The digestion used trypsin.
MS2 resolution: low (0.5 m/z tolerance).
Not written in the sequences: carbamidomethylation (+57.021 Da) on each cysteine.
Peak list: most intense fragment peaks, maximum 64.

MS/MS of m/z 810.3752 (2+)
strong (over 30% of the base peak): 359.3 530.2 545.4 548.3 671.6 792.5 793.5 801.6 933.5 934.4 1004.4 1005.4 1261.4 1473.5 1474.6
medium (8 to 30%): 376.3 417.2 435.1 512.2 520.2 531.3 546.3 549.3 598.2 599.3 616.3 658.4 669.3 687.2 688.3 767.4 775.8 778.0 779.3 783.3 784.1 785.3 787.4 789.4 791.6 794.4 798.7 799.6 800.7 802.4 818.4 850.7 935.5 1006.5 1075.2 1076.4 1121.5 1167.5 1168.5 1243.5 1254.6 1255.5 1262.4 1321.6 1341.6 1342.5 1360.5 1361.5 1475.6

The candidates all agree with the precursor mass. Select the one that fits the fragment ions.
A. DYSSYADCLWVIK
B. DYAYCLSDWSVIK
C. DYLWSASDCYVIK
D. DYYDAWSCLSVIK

A (DYSSYADCLWVIK). Count the b and y ions that match: 17 for A, 6 for B, 6 for C and 6 for D.

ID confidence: 0.99
Assignments: 359.3 (y3) | 545.4 (y4) | 658.4 (y5) | 818.4 (y6) | 933.5 (y7) | 1004.4 (y8) | 1167.5 (y9) | 1254.6 (y10) | 1341.6 (y11) | 671.6 (y11²⁺) | 616.3 (b5) | 687.2 (b6) | 1075.2 (b9) | 1261.4 (b10) | 1360.5 (b11) | 1473.5 (b12) | 435.1 (b4-H2O) | 598.2 (b5-H2O) | 669.3 (b6-H2O) | 784.1 (b7-H2O) | 1342.5 (b11-H2O) | 801.6 (prec-H2O²⁺) | 546.3 (y4 isotope) | 688.3 (b6 isotope) | 785.3 (b7-H2O isotope) | 934.4 (y7 isotope) | 1005.4 (y8 isotope) | 1076.4 (b9 isotope) | 1168.5 (y9 isotope) | 1255.5 (y10 isotope) | 1262.4 (b10 isotope) | 1361.5 (b11 isotope) | 1474.6 (b12 isotope)